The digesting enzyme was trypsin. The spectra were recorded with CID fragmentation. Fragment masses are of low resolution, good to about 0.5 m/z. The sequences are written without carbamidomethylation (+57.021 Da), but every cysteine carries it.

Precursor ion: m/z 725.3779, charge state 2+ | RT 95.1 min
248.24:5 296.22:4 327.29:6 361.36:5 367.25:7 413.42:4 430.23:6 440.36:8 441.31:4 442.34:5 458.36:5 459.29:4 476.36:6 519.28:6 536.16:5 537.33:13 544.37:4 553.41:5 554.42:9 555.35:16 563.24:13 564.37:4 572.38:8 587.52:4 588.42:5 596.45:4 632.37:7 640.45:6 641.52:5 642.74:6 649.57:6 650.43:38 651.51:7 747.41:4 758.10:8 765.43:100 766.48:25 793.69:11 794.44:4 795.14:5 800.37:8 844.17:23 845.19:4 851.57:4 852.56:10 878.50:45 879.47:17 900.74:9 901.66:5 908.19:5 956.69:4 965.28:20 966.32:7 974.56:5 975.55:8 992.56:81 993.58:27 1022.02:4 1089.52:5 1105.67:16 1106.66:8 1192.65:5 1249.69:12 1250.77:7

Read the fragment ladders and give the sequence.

Precursor m/z 725.3779, charge 2+, neutral mass 1448.741 Da.

The y ions, taken from the C-terminus, build up from water plus a proton (19.018):
y2 248.24: +229.22 = tentatively D + N, or K/Q + T, order unknown
y3 361.36: +113.12 = L/I
y4 476.36: +115.00 = D
y5 563.24: +86.88 = S
y6 650.43: +87.19 = S
y7 765.43: +115.00 = D
y8 878.50: +113.07 = L/I
y9 992.56: +114.06 = N
y10 1105.67: +113.11 = L/I
y11 1192.65: +86.98 = S
y12 1249.69: +57.04 = G
Whole peptide (MH+) minus the last y ion: 200.06 = tentatively A + E, or L/I + S, or T + V, order unknown

b-ion ladder, read starting at the N-terminus, from a single proton (1.007):
b? 572.38: +571.37 = a gap, left open
b? 800.37: +227.99 = tentatively D + L/I, or E + V, or M + P, or N + N, order unknown
b? 1089.52: +289.15 = tentatively C(+57.02) + E, order unknown
Interval from the last b ion to the full peptide (MH+ less H2O): 342.22 = tentatively R + W, order unknown

Result: {200.06}GSLNLDSSDL{229.22}, incomplete where a mass is shown. L = Leu or Ile.

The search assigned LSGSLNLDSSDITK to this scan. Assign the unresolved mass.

Gap 200.06 -> LS (200.116)
Gap 229.22 -> TK (229.143)
The whole peptide comes to 1448.736 Da, against 1448.741 measured.

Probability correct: 0.99
Marked peaks:
248.24  y2
361.36  y3
476.36  y4
563.24  y5
650.43  y6
765.43  y7
878.50  y8
992.56  y9
1105.67  y10
553.41  y10^2+
1192.65  y11
1249.69  y12
572.38  b6
800.37  b8
1089.52  b11
632.37  y6-H2O
747.41  y7-H2O
975.55  y9-NH3
327.29  b4-H2O
440.36  b5-H2O
554.42  b6-H2O
555.35  b6-NH3
430.23  a5
544.37  a6
564.37  y5 M+1
651.51  y6 M+1
766.48  y7 M+1
879.47  y8 M+1
993.58  y9 M+1
1106.66  y10 M+1
1250.77  y12 M+1